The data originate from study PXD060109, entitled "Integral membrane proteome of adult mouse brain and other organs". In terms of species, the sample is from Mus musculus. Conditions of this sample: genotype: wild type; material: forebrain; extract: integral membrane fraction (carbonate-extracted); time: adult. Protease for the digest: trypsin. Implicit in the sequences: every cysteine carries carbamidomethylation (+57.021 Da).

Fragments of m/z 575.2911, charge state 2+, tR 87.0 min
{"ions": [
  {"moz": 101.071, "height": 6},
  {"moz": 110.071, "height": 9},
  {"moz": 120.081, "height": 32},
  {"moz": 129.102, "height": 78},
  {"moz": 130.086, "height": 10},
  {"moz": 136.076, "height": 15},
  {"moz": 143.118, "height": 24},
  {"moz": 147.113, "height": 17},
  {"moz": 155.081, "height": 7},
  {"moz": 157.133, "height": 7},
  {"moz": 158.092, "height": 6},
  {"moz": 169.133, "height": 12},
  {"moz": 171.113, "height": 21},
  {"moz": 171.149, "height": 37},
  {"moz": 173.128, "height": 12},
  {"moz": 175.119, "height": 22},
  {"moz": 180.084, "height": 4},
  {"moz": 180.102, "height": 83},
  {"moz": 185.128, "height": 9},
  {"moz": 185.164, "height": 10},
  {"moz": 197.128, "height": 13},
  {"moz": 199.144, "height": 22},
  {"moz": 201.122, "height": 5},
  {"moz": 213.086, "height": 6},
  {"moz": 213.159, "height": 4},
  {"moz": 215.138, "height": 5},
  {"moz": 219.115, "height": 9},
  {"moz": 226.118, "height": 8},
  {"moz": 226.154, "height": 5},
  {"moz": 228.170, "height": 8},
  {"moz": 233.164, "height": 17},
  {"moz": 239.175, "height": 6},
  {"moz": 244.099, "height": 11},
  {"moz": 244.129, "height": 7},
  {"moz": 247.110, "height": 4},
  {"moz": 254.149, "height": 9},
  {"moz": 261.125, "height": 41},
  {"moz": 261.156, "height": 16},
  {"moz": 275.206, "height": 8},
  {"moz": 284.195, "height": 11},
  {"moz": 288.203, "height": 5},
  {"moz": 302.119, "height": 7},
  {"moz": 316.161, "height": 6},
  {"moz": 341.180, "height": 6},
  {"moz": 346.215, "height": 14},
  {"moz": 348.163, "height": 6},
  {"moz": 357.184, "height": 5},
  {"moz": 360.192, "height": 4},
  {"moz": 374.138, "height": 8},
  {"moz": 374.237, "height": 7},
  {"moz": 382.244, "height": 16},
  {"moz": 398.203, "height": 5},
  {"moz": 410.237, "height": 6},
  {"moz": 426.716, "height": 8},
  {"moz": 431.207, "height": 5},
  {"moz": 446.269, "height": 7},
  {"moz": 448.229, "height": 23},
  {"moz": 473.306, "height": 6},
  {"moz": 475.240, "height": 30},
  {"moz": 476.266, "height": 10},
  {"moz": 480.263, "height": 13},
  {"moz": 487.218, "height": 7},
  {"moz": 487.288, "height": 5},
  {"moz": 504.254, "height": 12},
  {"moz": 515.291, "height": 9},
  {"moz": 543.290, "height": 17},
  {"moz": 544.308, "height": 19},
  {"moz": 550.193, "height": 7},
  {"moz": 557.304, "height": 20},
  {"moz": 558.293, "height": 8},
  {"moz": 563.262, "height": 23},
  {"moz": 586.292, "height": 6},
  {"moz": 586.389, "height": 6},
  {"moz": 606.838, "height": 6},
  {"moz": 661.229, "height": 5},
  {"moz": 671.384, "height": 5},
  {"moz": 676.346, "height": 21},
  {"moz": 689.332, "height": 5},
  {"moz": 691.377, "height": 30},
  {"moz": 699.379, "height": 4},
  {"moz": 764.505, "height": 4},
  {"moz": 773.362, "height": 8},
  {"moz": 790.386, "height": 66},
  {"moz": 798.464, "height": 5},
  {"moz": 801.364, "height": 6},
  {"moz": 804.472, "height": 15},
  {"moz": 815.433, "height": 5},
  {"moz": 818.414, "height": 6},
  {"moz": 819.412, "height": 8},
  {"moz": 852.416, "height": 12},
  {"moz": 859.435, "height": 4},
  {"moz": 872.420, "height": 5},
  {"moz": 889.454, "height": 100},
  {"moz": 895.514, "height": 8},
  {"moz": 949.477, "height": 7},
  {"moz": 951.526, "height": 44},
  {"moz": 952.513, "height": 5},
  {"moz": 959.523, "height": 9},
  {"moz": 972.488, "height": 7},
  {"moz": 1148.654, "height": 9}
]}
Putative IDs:
1. LM(+15.99)VNLDCIR [99%]
Molecular formula: C47H84N14O15S2
Precursor error: -0.5 ppm
Share of listed intensity explained: 27%
Bonds covered: 7 of 8
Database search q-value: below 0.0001
Order taken from the database: L1-M2
Ion assignments: 158.09 -> y1-17; 175.12 -> y1; 197.13 -> b2-64; 261.13 -> b2; 288.20 -> y2; 360.19 -> b3; 410.24 -> b4-64; 431.21 -> y3-17; 448.23 -> y3; 543.29 -> precursor-64(2+); 563.26 -> y4; 676.35 -> y5; 773.36 -> y6-17; 790.39 -> y6; 872.42 -> y7-17; 889.45 -> y7; 972.49 -> y8-64
Apparently also in the isolation window: VAIVKPGVPM(+15.99)EIVLNK/3 at m/z 575.01, with 147.11 -> y1; 171.11 -> b2; 261.16 -> y2; 284.20 -> b3; 374.24 -> y3; 473.31 -> y4; 586.39 -> y5; 764.51 -> b8; 959.52 -> y8